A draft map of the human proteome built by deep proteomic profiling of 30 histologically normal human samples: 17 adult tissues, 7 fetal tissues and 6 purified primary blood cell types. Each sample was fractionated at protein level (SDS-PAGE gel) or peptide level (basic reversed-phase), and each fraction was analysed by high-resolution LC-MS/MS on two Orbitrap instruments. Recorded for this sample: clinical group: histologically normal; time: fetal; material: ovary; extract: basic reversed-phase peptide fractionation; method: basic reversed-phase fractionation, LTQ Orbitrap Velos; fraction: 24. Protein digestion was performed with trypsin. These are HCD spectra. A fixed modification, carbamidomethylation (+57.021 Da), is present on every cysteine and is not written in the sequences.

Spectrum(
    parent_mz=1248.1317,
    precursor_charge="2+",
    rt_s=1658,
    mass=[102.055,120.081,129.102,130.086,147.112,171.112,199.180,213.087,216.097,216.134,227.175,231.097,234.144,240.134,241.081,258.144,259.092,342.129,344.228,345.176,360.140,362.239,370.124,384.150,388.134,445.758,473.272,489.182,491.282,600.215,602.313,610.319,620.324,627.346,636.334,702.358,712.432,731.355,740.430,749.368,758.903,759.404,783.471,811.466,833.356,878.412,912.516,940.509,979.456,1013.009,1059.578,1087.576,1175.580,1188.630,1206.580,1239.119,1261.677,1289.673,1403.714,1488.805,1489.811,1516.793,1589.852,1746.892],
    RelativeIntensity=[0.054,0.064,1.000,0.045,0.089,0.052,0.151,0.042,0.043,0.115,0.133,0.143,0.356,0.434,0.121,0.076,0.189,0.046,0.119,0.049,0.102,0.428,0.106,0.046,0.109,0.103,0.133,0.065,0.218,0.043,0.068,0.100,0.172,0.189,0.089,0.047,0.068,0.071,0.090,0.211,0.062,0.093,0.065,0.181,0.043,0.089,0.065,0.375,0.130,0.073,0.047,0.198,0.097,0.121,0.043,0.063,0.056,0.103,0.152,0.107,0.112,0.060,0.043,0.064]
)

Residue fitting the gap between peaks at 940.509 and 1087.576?
Gap: 147.067 | Match: phenylalanine (F) | Residue mass: 147.068

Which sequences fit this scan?
LLEDRIAEFTTNLTEEEEKSK [99%]

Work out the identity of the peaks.
102.055	immonium E
120.081	immonium F
129.102	y1-18
130.086	y1-17
147.112	y1
199.180	a2
213.087	int. TE-18
216.097	int. TN
216.134	y2-18
227.175	b2
231.097	int. TE
234.144	y2
240.134	int. EK-18
241.081	int. EE-18
258.144	int. EK
259.092	int. EE
342.129	int. TEE-18
344.228	y3-18
345.176	int. EKS
360.140	int. TEE
362.239	y3
370.124	int. EEE-18
388.134	int. EEE
473.272	y4-18
489.182	int. TEEE
491.282	y4
602.313	y5-18
610.319	b5-17
620.324	y5
627.346	b5
636.334	b11-18^2
702.358	b12^2
712.432	a6
731.355	y6-18
740.430	b6
749.368	y6
758.903	b13^2
759.404	b13^2 13C
783.471	a7
811.466	b7
878.412	y7
912.516	a8
940.509	b8
979.456	y8
1013.009	y17^2
1059.578	a9
1087.576	b9
1188.630	b10
1206.580	y10
1239.119	p-18^2
1261.677	a11
1289.673	b11
1403.714	b12
1488.805	a13
1489.811	a13 13C
1516.793	b13
1746.892	b15

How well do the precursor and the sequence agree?
Calculation gives m/z 1248.1292, hence an error of +2.0 ppm.

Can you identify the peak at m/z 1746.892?
m/z 1746.892, ion b15, the first 15 residues (LLEDRIAEFTTNLTE), charge 1+.

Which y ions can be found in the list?
y1, y2, y3, y4, y5, y6, y7, y8, y10 and y17.

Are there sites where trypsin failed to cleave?
Number missed: 2, directly after R5 and K19.